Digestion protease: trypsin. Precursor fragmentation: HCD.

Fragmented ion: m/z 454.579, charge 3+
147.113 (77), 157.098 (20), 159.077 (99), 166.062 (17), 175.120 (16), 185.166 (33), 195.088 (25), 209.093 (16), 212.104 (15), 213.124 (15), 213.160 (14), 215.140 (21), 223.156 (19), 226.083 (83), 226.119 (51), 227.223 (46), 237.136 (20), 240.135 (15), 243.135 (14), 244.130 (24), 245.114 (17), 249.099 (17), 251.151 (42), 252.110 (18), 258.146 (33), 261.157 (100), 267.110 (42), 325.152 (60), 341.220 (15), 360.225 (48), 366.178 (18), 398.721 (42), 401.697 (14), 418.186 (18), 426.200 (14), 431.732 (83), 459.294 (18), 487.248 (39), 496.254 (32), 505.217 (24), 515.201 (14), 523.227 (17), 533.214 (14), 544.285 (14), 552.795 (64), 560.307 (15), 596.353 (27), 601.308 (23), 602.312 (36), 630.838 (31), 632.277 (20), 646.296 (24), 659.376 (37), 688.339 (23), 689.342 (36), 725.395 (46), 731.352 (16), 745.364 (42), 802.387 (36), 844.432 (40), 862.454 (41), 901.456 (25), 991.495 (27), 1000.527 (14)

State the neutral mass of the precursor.
Neutral mass: 1360.715 Da; formula: (m/z − 1.00728) × 3.

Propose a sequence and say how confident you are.
TGVIEHEHVVNK
Estimated probability: 0.99

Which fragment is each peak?
* 147.113 = y(1)
* 157.098 = int(GV)
* 159.077 = b(2)
* 185.166 = int(VI-CO)
* 213.160 = int(VI)
* 215.140 = int(IE-CO)
* 237.136 = int(HV)
* 240.135 = b(3)-H2O
* 243.135 = int(IE)
* 244.130 = y(2)-NH3
* 249.099 = int(EH-H2O)
* 258.146 = b(3)
* 261.157 = y(2)
* 267.110 = int(EH)
* 360.225 = y(3)
* 366.178 = int(EHV)
* 431.732 = y(7)++
* 459.294 = y(4)
* 487.248 = y(8)-H2O++
* 496.254 = y(8)++
* 533.214 = int(EHEH)
* 544.285 = y(9)-NH3++
* 552.795 = y(9)++
* 596.353 = y(5)
* 630.838 = y(11)++
* 725.395 = y(6)
* 862.454 = y(7)
* 991.495 = y(8)

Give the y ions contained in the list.
y1, y2, y3, y4, y5, y6, y7, y8, y9 and y11.

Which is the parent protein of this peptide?
Disabled homolog 2 isoform X1 (dab2, A0AC58JI86), residues 123 to 134.

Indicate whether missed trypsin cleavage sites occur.
No, none.

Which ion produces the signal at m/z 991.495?
m/z 991.495: y(8), the last 8 residues (EHEHVVNK), charge 1+.